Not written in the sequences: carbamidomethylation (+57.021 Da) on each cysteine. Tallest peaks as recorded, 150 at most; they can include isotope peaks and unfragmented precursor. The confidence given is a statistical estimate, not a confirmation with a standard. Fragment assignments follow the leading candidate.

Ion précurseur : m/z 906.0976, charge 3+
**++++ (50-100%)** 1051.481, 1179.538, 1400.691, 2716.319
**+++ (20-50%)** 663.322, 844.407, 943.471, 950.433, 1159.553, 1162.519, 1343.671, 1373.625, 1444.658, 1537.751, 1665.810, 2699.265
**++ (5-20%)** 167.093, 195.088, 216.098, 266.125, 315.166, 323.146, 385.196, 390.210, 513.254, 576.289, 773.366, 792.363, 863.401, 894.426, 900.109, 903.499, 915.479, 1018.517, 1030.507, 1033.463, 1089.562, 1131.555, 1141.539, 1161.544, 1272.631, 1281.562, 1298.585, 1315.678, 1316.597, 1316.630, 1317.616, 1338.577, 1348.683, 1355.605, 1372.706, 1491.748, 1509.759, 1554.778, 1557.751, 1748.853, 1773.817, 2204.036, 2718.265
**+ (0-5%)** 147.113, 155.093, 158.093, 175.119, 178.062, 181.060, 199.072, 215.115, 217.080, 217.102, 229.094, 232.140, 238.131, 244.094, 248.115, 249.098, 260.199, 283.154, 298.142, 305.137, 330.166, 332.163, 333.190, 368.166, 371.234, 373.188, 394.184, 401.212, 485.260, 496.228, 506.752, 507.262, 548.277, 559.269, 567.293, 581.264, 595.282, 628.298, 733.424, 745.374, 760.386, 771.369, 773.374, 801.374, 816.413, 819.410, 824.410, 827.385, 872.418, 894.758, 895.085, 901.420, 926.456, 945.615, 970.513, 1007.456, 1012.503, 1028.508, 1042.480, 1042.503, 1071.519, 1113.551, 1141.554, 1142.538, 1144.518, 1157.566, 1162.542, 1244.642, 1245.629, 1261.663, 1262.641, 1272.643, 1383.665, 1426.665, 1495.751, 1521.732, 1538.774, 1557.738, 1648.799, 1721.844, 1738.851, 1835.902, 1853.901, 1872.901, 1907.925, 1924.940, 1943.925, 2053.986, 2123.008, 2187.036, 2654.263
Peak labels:
175.119 y1
232.140 y2
333.190 y3
390.210 y4
576.289 y5
663.322 y6
332.163 y6^2+
792.363 y7
863.401 y8
950.433 y9
1051.481 y10
1179.538 y11
1316.597 y12
1373.625 y13
1444.658 y14
1557.738 y15
1773.817 y17
1943.925 y19
2204.036 y21
229.094 b2
385.196 b3
513.254 b4
773.366 b6
844.407 b7
943.471 b8
1030.507 b9
1159.553 b10
1272.631 b11
1343.671 b12
1400.691 b13
1537.751 b14
1665.810 b15
1853.901 b17
1924.940 b18
2053.986 b19
158.093 y1-17
215.115 y2-17
373.188 y4-17
1033.463 y10-18
1162.519 y11-17
581.264 y11-18^2+
1298.585 y12-18
1355.605 y13-18
368.166 b3-17
496.228 b4-17
827.385 b7-17
926.456 b8-17
1012.503 b9-18
506.752 b9-18^2+
1141.539 b10-18
1383.665 b13-17
824.410 b15-18^2+
1748.853 b16-18
2123.008 b20-18
485.260 a4
745.374 a6
816.413 a7
915.479 a8
1131.555 a10
1244.642 a11
1315.678 a12
1372.706 a13
1509.759 a14
167.093 internal GH-28
195.088 internal GH
199.072 internal SE-18
216.098 internal GTG
217.080 internal SE
238.131 internal HQ-28
266.125 internal HQ
323.146 internal GHQ
330.166 internal SEL
394.184 internal AGHQ
217.102 internal GTG isotope
1142.538 b10-18 isotope
Call: NNRQPYAVSELAGHQTSAESWGTGR
Reliability: 99%
Monoisotopic mass: 2715.2750 Da; Mass error: -1.5 ppm; From protein: Large ribosomal subunit protein uL4 (Rpl4, A0A9J7FZF7); Location: 47-71

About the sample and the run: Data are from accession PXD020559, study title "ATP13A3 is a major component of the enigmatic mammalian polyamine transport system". The analysed material came from Cricetulus griseus. Sample conditions: strain: CHO cells; material: cells; extract: membrane fraction. Cleaved with trypsin. Acquisition instrument: Q Exactive HF. The software merged each recognised isotope cluster into one peak at charge 1.